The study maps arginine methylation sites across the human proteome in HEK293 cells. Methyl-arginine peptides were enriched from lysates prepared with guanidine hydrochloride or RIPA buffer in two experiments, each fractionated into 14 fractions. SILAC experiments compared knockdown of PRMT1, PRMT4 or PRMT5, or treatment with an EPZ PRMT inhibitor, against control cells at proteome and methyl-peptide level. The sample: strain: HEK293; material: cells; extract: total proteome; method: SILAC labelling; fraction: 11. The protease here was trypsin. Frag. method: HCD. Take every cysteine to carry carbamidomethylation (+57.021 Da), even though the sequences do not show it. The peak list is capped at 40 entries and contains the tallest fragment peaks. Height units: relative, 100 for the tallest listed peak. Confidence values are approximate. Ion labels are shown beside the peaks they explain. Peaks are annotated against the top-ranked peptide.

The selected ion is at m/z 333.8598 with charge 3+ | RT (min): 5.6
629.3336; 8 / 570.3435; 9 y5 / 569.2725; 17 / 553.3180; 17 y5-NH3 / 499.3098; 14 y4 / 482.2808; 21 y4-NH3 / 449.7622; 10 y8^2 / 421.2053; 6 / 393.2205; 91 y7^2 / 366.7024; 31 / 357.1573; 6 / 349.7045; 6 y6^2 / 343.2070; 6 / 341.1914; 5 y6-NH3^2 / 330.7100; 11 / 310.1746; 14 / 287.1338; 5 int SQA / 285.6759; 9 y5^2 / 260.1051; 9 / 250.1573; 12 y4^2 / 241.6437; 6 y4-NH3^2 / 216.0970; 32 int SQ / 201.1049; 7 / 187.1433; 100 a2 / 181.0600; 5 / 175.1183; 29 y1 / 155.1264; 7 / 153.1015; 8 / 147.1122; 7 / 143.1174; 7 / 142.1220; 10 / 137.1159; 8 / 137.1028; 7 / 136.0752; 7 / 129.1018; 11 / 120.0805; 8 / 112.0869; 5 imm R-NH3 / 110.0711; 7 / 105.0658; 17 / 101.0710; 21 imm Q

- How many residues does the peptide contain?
  9 residues long.

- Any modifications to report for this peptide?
  No reportable modification.

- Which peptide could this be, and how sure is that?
  1. TISQAPARR: 0.99

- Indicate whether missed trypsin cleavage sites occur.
  1 in total, after R8.

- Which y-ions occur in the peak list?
  y1, y4, y5, y6, y7 and y8.

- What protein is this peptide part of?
  Zinc phosphodiesterase ELAC protein 2 (ELAC2, Q9BQ52), residues 21 to 29.